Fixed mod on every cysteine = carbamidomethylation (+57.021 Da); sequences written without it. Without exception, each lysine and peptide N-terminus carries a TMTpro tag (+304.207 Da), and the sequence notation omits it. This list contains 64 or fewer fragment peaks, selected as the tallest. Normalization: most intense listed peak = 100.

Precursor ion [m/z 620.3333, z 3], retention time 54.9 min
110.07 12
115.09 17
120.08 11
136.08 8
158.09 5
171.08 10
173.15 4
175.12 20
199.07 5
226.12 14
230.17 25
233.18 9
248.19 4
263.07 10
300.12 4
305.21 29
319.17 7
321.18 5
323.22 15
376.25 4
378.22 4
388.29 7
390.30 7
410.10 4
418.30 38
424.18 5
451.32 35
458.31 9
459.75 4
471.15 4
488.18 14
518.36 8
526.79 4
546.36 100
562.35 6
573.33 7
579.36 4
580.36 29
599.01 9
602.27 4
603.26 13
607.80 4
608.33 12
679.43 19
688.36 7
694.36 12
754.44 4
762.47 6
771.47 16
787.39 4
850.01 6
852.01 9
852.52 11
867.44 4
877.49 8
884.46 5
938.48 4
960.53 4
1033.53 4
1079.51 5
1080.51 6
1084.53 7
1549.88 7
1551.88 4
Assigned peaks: 451.32 -> y_1; 580.36 -> y_2; 679.43 -> y_3; 418.30 -> b_1; 546.36 -> b_2; 771.47 -> b_4; 1033.53 -> b_6; 562.35 -> y_2-18; 762.47 -> y_4-64; 877.49 -> y_5-64; 754.44 -> b_4-17; 390.30 -> a_1; 518.36 -> a_2; 410.10 -> int. M[Oxidation]DM[Oxidation]; 488.18 -> int. PQM[Oxidation]D; 305.21 -> intact tag
Rank 1: IQPQM[Oxidation]DM[Oxidation]VEK
Match probability: 0.95
Other contenders: -
PTMs: oxidation on M5 and oxidation on M7
Precursor mass error: -2.4 ppm
Share of listed intensity explained: 47%
Backbone bonds with an ion: 7 of 9
Precursor neutral mass: 1857.978 Da

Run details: Sample species: Homo sapiens. Proteins were proteolysed with trypsin. How were the spectra acquired? On Orbitrap Exploris 480, using HCD.